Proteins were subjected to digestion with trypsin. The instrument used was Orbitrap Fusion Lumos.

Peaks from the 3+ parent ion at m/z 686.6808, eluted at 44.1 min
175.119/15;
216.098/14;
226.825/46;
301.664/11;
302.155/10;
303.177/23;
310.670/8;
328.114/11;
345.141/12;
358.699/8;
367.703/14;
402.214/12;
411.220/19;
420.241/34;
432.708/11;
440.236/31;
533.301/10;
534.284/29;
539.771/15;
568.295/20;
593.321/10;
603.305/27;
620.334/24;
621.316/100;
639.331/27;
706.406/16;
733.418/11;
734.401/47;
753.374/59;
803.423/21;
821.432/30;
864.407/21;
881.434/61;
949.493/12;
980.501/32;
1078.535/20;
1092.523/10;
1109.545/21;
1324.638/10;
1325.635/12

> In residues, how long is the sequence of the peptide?
It has 15 residues.

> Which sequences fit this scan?
[+304.2071]-N[+0.9840]NSLSQEVQNAQHQR
Chance of being right: 0.95

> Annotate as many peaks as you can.
175.119 y1
216.098 int(SQ)
303.177 y2
345.141 int(SQE)
420.241 b1
432.708 y7-NH3^2
440.236 y3
534.284 b2
568.295 y4
593.321 a3
603.305 b3-H2O
621.316 b3
639.331 y5
706.406 a4
734.401 b4
753.374 y6
803.423 b5-H2O
821.432 b5
864.407 y7-NH3
881.434 y7
949.493 b6
980.501 y8
1078.535 b7
1092.523 y9-NH3
1109.545 y9
1324.638 y11
1325.635 y11 13C

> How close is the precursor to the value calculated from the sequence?
Calculated m/z: 686.6810; error: -0.2 ppm.

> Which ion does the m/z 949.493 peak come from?
The peak at m/z 949.493 is b6: the first 6 residues (NNSLSQ), charge 1+.

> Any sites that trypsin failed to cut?
Count: 0.